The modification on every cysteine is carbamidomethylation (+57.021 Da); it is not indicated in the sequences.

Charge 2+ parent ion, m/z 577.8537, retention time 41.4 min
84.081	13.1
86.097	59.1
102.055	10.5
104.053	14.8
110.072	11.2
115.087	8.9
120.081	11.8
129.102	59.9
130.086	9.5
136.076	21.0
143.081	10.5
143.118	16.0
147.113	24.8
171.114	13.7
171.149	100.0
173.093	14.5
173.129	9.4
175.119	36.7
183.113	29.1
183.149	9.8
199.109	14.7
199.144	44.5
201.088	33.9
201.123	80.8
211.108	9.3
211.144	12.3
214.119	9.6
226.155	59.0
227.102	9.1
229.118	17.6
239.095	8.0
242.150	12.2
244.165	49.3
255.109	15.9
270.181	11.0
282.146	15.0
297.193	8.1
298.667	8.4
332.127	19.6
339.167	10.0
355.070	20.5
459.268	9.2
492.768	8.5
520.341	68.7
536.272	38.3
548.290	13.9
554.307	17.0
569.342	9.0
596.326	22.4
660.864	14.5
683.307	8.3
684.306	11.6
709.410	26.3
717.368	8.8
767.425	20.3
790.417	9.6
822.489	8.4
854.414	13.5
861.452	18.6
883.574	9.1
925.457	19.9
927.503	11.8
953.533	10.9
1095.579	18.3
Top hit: DRVVVVLAQR, strong
Mods: none; Chemical formula: C50H91N17O14; Bonds covered: 4 of 9; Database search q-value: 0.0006; From protein: WD repeat domain phosphoinositide-interacting protein 3 (Esi_0515_0001, D7G3N5); Residues: 111-120; Residues the ladder does not order: V6-Q9
Peak labels:
- y1+, 175.119
- y8+, 883.574
- y9++, 520.341
- b5+, 569.342
- b2-NH3+, 255.109
- imm. L/I, 86.097

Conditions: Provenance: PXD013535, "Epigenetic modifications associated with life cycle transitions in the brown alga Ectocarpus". The sample was prepared from Ectocarpus siliculosus. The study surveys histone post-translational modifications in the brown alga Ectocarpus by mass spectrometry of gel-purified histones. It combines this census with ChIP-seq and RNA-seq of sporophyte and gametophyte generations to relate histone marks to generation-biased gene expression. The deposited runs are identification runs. The sample: strain: Ec32; material: histones from isolated nuclei; extract: acid-extracted histones, SDS-PAGE gel band, protease digest. Protease for the digest: trypsin. Instrument = Q Exactive HF-X; fragmentation = HCD.